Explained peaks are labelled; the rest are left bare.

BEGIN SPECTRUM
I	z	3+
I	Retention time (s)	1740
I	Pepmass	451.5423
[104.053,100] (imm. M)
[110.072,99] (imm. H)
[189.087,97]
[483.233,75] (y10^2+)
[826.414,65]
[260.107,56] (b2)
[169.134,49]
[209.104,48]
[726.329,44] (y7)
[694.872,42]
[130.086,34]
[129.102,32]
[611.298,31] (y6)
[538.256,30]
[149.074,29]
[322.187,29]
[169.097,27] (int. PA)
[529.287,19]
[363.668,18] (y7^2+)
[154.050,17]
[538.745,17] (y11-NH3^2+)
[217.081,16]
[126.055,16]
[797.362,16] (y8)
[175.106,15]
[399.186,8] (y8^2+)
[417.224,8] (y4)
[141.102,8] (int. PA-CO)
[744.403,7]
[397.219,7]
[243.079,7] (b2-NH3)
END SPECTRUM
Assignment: MQQPAAN(+0.98)GHGNAR
Estimated confidence: 99%
Modified residues: deamidation on N7; Chemical formula: C53H85N21O19S; Matched intensity: 48%; Bonds covered: 6 of 12; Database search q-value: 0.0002; Protein match: Carboxylesterase (estC, Q88NS7); Protein's organism: Pseudomonas putida

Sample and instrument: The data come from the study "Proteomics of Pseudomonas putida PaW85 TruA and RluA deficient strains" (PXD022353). The sample material stems from Pseudomonas putida KT2440. Conditions of this sample: strain: PaW85 (KT2440 isogenic); material: whole cells; genotype: rluA deletion; medium: M9 glucose + casamino acids; time: mid-log phase. Digest: trypsin. Which instrument? LTQ Orbitrap XL.